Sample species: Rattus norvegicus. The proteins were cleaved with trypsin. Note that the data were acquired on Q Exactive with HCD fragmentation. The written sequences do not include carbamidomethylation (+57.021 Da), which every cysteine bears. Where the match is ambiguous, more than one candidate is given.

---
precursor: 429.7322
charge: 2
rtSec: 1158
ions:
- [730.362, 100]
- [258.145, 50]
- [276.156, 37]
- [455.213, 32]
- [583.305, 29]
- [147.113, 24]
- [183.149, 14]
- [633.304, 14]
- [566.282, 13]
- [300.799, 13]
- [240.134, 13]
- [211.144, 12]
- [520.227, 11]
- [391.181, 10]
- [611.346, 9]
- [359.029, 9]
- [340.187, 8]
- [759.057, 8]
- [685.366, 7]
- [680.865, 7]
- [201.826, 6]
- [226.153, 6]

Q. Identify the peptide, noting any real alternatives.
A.
1. KPLEDEK | almost certain

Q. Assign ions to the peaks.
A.
147.11 y1
183.15 int. PL-28
211.14 int. PL
226.15 b2
258.15 y2-18
276.16 y2
340.19 int. PLE
391.18 y3
455.21 int. PLED
520.23 y4
566.28 b5-17
583.31 b5
633.30 y5
730.36 y6

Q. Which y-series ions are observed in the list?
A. y1, y2, y3, y4, y5 and y6.

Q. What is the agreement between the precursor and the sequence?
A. Theoretical m/z = 429.7320, thus error = +0.5 ppm.